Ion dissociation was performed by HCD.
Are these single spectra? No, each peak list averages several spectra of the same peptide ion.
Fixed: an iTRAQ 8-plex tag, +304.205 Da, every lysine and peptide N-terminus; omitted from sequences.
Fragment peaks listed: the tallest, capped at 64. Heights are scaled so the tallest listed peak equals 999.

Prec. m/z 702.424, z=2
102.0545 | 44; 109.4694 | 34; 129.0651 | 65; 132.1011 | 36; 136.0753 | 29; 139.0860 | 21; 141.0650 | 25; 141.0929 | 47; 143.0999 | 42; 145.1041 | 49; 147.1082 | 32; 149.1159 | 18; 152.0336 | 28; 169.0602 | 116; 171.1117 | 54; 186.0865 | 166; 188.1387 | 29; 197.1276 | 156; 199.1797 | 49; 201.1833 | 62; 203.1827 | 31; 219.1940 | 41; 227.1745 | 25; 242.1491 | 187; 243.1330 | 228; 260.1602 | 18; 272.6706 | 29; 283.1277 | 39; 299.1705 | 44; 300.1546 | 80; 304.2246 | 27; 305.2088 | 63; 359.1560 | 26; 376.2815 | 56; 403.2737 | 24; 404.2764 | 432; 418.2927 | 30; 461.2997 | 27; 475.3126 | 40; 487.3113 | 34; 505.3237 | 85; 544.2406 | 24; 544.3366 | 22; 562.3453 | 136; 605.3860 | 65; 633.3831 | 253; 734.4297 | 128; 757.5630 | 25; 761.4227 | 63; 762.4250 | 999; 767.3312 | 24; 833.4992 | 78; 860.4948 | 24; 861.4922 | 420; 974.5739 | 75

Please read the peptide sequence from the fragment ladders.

The neutral mass of the precursor (m/z 702.424, 2+) is 1402.833 Da.

Stepping through the b ions from the N-terminus, beginning from a proton (1.007):
b1 404.2764: +403.2691 = V with the terminal +304.21
b2 505.3237: +101.0473 = T
b3 562.3453: +57.0216 = G
b4 633.3831: +71.0378 = A
b5 762.4250: +129.0419 = E
b6 861.4922: +99.0672 = V
b7 974.5739: +113.0817 = L/I
Subtract the last b ion from the whole peptide (MH+, less water): 411.26 = an unread stretch

Partial sequence: VTGAEVL[411.26]. Read L as L or I.

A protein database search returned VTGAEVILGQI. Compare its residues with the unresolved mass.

LGQI accounts for the 411.26 gap (calc. 411.248).
Total: 1402.834 Da calculated, 1402.833 Da from the precursor.

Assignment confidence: 99%
Marked peaks:
132.10 y1
260.16 y2
404.28 b1
505.32 b2
562.35 b3
633.38 b4
762.43 b5
861.49 b6
974.57 b7
242.15 y2-H2O
243.13 y2-NH3
299.17 y3-H2O
300.15 y3-NH3
487.31 b2-H2O
544.34 b3-H2O
376.28 a1
605.39 a4
734.43 a5
833.50 a6
129.07 internal GA
171.11 internal LG
186.09 internal GQ
199.18 internal IL-CO
227.17 internal IL
359.16 internal TGAE
102.05 imm(E)
305.21 cleaved tag